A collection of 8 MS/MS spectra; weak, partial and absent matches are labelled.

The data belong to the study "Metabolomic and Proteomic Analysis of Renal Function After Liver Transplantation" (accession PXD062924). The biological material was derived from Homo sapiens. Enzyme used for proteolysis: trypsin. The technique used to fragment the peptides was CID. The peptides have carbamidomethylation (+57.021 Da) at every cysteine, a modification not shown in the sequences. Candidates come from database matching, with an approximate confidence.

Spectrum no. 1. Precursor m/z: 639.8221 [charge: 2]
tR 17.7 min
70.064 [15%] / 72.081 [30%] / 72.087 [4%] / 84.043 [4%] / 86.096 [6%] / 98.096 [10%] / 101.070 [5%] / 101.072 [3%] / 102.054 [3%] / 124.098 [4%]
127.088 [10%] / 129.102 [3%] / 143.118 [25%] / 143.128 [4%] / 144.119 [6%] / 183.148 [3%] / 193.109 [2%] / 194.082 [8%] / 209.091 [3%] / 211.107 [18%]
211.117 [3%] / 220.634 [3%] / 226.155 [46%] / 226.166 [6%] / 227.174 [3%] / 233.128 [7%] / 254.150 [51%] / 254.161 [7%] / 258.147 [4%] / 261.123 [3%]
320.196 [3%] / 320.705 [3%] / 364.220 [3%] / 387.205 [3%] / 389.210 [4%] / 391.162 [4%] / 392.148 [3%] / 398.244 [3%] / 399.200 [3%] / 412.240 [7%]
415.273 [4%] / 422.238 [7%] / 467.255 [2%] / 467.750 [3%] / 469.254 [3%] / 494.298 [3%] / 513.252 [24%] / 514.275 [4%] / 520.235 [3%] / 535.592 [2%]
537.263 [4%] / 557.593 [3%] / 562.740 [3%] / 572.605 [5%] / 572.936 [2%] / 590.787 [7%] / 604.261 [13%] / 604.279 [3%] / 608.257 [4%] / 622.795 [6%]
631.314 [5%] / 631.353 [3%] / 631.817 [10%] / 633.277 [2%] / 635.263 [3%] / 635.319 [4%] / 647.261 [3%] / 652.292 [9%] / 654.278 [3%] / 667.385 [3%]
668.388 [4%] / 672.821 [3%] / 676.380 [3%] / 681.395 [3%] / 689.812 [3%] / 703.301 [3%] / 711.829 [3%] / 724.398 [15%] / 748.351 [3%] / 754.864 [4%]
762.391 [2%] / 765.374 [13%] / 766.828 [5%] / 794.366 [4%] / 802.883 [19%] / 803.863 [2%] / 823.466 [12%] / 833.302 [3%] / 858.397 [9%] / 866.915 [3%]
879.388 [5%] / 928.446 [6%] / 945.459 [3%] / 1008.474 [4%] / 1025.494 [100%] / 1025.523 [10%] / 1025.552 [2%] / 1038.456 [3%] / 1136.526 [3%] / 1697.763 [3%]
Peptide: [Delta:H(2)C(2)]-VQPYLDDFQK - 0.90
Monoisotopic mass: 1277.6292 Da | Mass error: +0.3 ppm | Share of listed intensity explained: 52% | Residues whose order the peaks leave open: V1-Q2, F8-K10
Interpreted peaks:
422.238 → y3
537.263 → y4
652.292 → y5
765.374 → y6
928.446 → y7
1025.494 → y8
513.252 → y8²⁺
254.150 → b2
514.275 → b4
129.102 → y1-H2O
258.147 → y2-NH3
520.235 → y4-NH3
635.263 → y5-NH3
748.351 → y6-NH3
1008.474 → y8-NH3
1136.526 → y9-NH3
98.096 → a1
226.155 → a2
631.314 → precursor-NH3²⁺
233.128 → internal PY-CO
261.123 → internal PY
391.162 → internal DFQ
604.261 → internal PYLDD
70.064 → P immonium
72.081 → V immonium
84.043 → Q-NH3 immonium
86.096 → L/I immonium
101.072 → Q immonium

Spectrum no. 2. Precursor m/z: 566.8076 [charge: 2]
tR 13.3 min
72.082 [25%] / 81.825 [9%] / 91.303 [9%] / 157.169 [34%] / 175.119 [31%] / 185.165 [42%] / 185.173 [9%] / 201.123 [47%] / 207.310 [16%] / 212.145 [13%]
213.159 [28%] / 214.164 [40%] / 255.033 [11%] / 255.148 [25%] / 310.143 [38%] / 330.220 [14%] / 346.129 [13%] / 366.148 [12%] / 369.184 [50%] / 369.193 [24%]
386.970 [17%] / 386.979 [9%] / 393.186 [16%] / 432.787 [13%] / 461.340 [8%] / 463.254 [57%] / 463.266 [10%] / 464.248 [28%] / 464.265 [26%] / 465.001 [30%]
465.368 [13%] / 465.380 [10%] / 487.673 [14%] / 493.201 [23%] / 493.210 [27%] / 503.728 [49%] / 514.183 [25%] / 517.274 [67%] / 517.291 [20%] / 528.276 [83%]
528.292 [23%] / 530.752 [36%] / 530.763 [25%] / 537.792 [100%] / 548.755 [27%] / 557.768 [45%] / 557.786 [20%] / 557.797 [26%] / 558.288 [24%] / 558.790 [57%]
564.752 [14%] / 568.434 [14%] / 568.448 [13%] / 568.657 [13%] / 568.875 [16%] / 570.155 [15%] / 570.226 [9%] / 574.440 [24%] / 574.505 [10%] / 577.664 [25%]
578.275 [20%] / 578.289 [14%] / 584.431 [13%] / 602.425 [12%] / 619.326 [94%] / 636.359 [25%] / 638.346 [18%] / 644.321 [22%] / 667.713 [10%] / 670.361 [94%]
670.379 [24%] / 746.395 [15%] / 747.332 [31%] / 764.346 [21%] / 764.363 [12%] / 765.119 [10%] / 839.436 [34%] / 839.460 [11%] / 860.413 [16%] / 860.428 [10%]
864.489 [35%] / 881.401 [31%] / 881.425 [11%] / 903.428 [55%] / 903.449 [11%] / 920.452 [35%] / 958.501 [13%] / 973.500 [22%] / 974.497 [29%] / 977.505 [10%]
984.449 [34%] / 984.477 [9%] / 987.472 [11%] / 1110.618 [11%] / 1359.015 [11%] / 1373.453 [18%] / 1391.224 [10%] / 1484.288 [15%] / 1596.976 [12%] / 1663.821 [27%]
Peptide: unidentified

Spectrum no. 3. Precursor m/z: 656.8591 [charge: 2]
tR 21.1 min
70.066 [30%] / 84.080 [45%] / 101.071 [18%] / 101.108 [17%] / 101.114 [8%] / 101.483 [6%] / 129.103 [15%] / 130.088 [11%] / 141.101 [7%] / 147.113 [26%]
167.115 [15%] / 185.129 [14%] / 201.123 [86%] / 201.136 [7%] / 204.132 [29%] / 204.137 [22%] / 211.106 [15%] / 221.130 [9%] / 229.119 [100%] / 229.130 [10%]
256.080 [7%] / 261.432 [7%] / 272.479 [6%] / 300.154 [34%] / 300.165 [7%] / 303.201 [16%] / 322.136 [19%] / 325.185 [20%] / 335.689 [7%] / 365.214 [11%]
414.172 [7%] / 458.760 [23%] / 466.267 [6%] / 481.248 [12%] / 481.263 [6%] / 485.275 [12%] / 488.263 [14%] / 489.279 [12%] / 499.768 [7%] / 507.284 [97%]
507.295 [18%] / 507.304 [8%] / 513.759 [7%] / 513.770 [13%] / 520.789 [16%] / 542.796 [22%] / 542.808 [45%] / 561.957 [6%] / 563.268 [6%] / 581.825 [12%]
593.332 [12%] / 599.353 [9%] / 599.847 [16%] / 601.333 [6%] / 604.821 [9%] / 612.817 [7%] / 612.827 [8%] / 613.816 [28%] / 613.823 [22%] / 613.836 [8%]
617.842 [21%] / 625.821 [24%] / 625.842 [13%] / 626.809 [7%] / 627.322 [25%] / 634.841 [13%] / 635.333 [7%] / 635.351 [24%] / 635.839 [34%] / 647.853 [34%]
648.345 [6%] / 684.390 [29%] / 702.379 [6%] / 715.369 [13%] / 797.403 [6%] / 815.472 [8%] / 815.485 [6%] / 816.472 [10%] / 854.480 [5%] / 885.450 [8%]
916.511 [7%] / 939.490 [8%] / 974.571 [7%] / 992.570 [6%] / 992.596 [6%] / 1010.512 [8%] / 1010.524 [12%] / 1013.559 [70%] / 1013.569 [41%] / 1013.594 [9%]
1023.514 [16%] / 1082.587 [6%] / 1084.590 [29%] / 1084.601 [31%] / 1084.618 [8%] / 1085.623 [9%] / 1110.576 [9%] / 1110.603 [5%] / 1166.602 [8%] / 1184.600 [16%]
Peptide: unidentified

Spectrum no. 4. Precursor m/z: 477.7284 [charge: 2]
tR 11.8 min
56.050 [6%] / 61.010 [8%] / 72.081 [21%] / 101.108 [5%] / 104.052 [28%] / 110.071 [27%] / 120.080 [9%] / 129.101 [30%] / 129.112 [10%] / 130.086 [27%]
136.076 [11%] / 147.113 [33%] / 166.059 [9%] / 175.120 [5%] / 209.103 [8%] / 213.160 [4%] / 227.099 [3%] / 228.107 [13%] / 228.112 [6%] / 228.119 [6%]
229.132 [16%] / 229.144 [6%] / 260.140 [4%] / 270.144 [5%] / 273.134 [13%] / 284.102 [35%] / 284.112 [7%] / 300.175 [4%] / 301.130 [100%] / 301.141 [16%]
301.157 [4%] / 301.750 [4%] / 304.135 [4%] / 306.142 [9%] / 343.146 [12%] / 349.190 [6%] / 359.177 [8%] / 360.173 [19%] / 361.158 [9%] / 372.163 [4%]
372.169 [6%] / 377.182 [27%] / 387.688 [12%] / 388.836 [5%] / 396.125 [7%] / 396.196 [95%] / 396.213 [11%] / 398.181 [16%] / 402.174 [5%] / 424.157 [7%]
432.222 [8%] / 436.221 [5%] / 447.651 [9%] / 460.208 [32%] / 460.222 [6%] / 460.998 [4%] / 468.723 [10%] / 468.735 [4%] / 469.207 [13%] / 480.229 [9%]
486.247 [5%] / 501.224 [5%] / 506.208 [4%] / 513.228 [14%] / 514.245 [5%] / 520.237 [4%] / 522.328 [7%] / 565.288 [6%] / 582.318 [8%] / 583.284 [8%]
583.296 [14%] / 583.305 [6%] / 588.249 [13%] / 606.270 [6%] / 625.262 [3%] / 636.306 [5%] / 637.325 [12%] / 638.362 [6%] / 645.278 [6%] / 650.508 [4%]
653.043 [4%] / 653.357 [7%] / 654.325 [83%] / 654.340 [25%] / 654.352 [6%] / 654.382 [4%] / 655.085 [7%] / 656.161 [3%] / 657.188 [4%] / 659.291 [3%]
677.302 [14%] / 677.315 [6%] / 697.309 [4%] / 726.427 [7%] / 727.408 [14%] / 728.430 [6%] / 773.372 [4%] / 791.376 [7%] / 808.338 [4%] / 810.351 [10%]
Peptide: YHAFSAMK - 0.99
Monoisotopic mass: 953.4429 Da | Mass error: -0.7 ppm | Share of listed intensity explained: 53% | Residues whose order the peaks leave open: none
Interpreted peaks:
147.113 → y1
349.190 → y3
436.221 → y4
583.296 → y5
654.325 → y6
791.376 → y7
396.196 → y7²⁺
301.130 → b2
372.169 → b3
606.270 → b5
677.302 → b6
808.338 → b7
129.101 → y1-H2O
130.086 → y1-NH3
565.288 → y5-H2O
636.306 → y6-H2O
773.372 → y7-H2O
387.688 → y7-NH3²⁺
501.224 → b4-H2O
588.249 → b5-H2O
659.291 → b6-H2O
273.134 → a2
468.723 → precursor-H2O²⁺
469.207 → precursor-NH3²⁺
209.103 → internal HA
306.142 → internal AFS
377.182 → internal AFSA
101.108 → K immonium
104.052 → M immonium
110.071 → H immonium
120.080 → F immonium
136.076 → Y immonium

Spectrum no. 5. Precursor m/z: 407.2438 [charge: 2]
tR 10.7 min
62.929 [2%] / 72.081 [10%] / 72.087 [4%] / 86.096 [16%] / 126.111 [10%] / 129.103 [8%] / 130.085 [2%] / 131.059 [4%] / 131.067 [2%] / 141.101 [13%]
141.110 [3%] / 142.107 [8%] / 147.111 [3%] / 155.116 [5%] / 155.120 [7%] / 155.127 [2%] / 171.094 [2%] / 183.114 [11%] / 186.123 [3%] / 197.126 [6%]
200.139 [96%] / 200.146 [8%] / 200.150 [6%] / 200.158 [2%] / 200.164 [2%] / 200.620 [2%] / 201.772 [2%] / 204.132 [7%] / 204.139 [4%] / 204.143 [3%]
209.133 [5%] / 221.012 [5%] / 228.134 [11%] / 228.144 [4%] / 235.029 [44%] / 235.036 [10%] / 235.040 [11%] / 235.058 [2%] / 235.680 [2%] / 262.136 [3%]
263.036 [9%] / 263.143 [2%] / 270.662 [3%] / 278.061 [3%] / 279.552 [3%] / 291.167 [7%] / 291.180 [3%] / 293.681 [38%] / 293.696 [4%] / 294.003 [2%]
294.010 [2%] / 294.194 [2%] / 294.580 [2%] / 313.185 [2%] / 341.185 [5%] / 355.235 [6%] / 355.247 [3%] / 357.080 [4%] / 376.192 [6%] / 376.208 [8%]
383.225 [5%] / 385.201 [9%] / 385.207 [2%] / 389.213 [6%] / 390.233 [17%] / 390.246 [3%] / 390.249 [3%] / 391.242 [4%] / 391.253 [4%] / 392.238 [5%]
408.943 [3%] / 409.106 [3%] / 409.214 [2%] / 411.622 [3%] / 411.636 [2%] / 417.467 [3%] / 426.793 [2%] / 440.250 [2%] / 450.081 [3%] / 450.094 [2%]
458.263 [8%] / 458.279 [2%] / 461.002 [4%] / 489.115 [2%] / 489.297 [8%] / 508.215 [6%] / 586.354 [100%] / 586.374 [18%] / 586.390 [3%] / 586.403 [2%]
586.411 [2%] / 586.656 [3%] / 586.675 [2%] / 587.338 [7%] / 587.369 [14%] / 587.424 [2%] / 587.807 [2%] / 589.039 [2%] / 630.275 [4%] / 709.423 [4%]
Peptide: NIPVVSGK - 0.99
Monoisotopic mass: 812.4756 Da | Mass error: -3.1 ppm | Share of listed intensity explained: 46% | Residues whose order the peaks leave open: N1-I2
Interpreted peaks:
147.111 → y1
204.132 → y2
291.167 → y3
390.233 → y4
489.297 → y5
586.354 → y6
293.681 → y6²⁺
228.134 → b2
129.103 → y1-H2O
130.085 → y1-NH3
186.123 → y2-H2O
200.139 → a2
197.126 → internal PV
383.225 → internal PVVS
440.250 → internal PVVSG
72.081 → V immonium
86.096 → L/I immonium

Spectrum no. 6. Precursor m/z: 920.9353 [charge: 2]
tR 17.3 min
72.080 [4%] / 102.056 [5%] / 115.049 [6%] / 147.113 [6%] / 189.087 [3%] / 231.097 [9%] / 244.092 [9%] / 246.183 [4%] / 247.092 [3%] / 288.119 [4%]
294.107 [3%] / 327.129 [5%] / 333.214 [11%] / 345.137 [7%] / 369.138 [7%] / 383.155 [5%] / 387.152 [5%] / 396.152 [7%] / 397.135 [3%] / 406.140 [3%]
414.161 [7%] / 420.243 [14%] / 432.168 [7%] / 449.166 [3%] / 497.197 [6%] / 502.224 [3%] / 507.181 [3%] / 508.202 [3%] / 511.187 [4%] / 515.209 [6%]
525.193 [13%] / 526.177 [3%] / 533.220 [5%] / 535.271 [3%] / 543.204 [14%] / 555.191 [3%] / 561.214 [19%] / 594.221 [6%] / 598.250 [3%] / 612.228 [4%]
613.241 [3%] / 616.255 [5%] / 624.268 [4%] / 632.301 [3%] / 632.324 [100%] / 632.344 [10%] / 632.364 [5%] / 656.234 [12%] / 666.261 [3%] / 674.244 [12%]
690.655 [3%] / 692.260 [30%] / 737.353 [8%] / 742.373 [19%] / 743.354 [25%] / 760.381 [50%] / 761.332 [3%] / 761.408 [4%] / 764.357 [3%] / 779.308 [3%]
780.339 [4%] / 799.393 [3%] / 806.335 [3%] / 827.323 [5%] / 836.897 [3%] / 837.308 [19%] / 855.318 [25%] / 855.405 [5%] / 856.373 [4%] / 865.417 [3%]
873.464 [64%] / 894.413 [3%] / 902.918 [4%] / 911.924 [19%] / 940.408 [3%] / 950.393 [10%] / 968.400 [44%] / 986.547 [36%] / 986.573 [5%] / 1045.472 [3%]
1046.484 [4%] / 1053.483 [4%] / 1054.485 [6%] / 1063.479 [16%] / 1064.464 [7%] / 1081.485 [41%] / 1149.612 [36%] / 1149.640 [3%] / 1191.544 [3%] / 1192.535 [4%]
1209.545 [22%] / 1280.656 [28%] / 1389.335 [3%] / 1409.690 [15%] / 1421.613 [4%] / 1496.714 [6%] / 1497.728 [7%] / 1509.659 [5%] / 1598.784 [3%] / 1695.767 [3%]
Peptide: GGETSEMYLIQPDSSVK - 0.99
Monoisotopic mass: 1839.8560 Da | Mass error: +0.0 ppm | Share of listed intensity explained: 79% | Residues whose order the peaks leave open: none
Interpreted peaks:
147.113 → y1
246.183 → y2
333.214 → y3
420.243 → y4
535.271 → y5
632.324 → y6
760.381 → y7
873.464 → y8
986.547 → y9
1149.612 → y10
1280.656 → y11
1409.690 → y12
1496.714 → y13
799.393 → y14²⁺
115.049 → b2
244.092 → b3
345.137 → b4
432.168 → b5
561.214 → b6
692.260 → b7
855.318 → b8
968.400 → b9
1081.485 → b10
1209.545 → b11
1421.613 → b13
742.373 → y7-H2O
743.354 → y7-NH3
855.405 → y15-NH3²⁺
327.129 → b4-H2O
414.161 → b5-H2O
543.204 → b6-H2O
674.244 → b7-H2O
837.308 → b8-H2O
950.393 → b9-H2O
1063.479 → b10-H2O
1191.544 → b11-H2O
533.220 → a6
827.323 → a8
940.408 → a9
1053.483 → a10
911.924 → precursor-H2O²⁺
189.087 → internal TS
231.097 → internal ET
288.119 → internal GET
387.152 → internal PDSS
449.166 → internal TSEM
511.187 → internal SEMY
72.080 → V immonium
102.056 → E immonium
1497.728 → y13 13C

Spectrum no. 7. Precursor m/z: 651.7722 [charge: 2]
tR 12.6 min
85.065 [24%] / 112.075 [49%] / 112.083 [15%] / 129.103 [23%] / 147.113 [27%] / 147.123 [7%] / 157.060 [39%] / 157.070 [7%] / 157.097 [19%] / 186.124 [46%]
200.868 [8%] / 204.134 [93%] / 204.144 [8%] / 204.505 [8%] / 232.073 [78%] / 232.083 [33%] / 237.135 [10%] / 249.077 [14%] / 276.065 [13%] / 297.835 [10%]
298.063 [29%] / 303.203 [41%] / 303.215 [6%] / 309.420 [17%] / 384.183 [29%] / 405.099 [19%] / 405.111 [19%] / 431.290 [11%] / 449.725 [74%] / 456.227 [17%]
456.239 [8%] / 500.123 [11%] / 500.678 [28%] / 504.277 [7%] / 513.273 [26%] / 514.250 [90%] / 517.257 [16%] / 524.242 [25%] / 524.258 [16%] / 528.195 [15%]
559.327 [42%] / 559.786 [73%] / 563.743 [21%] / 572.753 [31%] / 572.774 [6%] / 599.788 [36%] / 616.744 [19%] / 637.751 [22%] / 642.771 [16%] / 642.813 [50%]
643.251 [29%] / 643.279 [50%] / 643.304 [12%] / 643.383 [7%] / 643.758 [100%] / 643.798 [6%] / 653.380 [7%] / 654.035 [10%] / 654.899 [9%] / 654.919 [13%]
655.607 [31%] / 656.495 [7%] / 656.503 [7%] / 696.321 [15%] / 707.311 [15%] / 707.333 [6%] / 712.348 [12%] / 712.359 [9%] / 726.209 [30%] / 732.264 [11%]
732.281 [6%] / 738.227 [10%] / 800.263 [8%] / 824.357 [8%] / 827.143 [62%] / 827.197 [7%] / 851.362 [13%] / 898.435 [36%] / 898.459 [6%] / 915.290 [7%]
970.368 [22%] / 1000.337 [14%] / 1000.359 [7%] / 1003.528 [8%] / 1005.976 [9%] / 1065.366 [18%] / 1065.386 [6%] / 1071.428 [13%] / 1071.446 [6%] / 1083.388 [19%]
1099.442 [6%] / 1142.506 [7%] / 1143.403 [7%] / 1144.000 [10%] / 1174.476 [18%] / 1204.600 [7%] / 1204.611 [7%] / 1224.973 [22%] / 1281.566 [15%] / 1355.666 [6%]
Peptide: no reliable match

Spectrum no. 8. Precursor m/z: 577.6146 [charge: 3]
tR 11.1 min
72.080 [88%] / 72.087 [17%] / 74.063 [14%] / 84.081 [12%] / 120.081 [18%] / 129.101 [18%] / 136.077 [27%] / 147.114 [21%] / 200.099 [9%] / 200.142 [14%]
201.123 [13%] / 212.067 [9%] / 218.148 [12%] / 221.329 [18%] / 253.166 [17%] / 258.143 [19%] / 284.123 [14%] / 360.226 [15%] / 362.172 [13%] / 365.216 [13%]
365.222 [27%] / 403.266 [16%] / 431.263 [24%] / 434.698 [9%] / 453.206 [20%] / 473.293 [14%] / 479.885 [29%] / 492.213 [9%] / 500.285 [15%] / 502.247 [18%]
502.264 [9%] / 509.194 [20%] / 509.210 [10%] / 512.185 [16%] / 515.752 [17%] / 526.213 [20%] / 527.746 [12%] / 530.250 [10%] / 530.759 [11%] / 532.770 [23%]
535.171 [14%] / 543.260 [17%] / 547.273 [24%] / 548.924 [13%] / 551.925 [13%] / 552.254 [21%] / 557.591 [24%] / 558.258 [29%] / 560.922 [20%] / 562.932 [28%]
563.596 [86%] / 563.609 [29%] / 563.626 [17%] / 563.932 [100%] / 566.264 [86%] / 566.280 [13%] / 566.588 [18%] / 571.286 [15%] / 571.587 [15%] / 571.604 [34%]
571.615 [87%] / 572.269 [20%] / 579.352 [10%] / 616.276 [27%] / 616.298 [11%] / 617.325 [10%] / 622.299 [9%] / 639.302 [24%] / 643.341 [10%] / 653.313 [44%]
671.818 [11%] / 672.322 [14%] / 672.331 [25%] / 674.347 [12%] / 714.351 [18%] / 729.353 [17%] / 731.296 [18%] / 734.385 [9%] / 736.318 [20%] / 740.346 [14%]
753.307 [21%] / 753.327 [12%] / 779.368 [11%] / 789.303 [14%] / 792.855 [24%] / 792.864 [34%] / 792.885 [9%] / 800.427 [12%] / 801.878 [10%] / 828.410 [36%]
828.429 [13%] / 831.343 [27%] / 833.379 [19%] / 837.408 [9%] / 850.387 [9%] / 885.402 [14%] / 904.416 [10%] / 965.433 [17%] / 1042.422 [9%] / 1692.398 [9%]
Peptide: LRTEGDGVYTLNNEK with a sodium ion in place of a proton (+21.982 Da) (unlocalised) - 0.90
Interpreted peaks:
147.114 → y1
526.213 → y4
639.302 → y5
740.346 → y6
530.250 → y9²⁺
616.276 → y11²⁺
500.285 → b4
672.331 → b6
729.353 → b7
828.429 → b8
792.864 → b14²⁺
129.101 → y1-H2O
509.194 → y4-NH3
362.172 → y6-NH3²⁺
885.402 → y7-H2O
253.166 → b2-NH3
800.427 → a8
571.615 → precursor-H2O³⁺
72.080 → V immonium
84.081 → K-NH3 immonium
136.077 → Y immonium